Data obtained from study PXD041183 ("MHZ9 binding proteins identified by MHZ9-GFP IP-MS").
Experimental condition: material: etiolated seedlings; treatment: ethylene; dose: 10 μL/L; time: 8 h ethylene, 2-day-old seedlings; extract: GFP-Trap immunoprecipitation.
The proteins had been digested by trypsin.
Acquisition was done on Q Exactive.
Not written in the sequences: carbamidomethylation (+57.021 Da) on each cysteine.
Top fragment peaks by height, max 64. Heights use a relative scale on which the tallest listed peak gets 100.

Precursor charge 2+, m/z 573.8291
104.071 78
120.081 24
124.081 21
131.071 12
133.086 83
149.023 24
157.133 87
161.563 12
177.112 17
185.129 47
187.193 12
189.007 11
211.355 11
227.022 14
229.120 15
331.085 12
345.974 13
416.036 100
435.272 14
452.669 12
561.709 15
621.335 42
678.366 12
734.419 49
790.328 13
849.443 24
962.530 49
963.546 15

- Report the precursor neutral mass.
  1145.644 Da, i.e. (m/z − 1.00728) × 2.

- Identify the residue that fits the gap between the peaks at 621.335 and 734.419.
  Spacing 113.084 -> leucine or isoleucine (L/I), residue mass 113.084.

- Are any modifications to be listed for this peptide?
  No modifications to list.

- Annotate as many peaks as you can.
  435.272 (y3) | 621.335 (y5) | 734.419 (y6) | 849.443 (y7) | 962.530 (y8) | 185.129 (b2) | 157.133 (a2) | 120.081 (F immonium)

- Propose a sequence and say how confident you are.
  AILDIADIFR (confidence 99%)